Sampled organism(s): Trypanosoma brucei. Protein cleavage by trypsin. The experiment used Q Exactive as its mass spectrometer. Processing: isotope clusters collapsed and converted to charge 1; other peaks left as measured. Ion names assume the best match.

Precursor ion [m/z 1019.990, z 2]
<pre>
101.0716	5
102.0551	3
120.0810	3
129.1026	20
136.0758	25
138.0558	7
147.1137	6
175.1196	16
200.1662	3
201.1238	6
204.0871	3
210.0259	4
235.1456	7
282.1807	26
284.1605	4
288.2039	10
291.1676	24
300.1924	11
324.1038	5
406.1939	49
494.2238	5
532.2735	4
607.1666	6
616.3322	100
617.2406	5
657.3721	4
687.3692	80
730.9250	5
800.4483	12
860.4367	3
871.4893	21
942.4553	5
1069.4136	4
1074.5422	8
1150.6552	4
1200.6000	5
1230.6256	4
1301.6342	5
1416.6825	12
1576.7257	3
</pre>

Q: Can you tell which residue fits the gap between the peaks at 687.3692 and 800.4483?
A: Spacing 113.0791 -> leucine or isoleucine (L/I), residue mass 113.0841.

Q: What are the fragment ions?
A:
* 147.1137 = y1 +K
* 291.1676 = y3 +GS
* 406.1939 = y4 +N[+0.9840]
* 616.3322 = y6 +PI
* 687.3692 = y7 +A
* 800.4483 = y8 +I
* 871.4893 = y9 +A
* 1200.6000 = y12 +DDV
* 1416.6825 = y14 +DT
* 1576.7257 = y15 +C[+57.0215]
* 201.1238 = b2 +LS
* 300.1924 = b3 +V
* 1069.4136 = b9
* 129.1026 = y1-18
* 282.1807 = b3-18
* 324.1038 = internal YC[+57.0215]
* 136.0758 = immonium Y

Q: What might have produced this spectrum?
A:
#1 LSVYC[+57.0215]DTDDVAIAPIN[+0.9840]GSK (98%)

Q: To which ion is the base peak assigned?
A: The peak at m/z 616.3322 is the ion y6, which here means the last 6 residues (PINGSK), charge 1+.